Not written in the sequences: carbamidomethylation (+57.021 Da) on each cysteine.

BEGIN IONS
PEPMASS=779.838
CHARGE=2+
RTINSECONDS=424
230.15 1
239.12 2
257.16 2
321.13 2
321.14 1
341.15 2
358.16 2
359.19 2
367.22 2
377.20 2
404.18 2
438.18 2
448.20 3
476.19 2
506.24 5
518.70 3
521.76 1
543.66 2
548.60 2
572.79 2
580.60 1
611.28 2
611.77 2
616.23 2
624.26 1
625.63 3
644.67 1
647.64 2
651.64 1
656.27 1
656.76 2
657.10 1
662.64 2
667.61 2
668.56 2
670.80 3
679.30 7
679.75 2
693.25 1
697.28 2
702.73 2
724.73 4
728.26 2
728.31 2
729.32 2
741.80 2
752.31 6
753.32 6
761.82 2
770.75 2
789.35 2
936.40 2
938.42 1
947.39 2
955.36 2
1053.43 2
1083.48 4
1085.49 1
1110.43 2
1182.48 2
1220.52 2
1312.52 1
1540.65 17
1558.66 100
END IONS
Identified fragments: 321.13 b3-H2O | 359.19 y3-H2O | 377.20 y3 | 404.18 y7(2+) | 448.20 a4 | 476.19 b4 | 506.24 y4 | 518.70 b9-NH3(2+) | 656.27 b11(2+) | 656.76 b11(2+) isotope | 679.30 y11(2+) | 752.31 b6 | 789.35 y7-H2O | 936.40 y8 | 1053.43 b9 | 1083.48 y9 | 1182.48 b10 | 1558.66 parent
Ranked matches:
* SNHHFESDVEETK [0.99]
Chemical formula: C65H95N19O26
Theoretical neutral mass: 1557.6696 Da
Share of listed intensity explained: 59%
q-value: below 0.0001
Protein: Gamma-glutamyl hydrolase (GGH, A7YWG4)
Location: 282-294
Taxon: Bos taurus
Measured neutral mass: 1557.661 Da

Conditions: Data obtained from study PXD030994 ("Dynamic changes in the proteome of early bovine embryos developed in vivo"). The sample was sourced from Bos taurus. Sample conditions: strain: Holstein (donor dams); material: pooled embryos; setting: developed in vivo; time: blastocyst. Cleavage enzyme: trypsin. Tandem mass spectra were obtained on timsTOF Pro.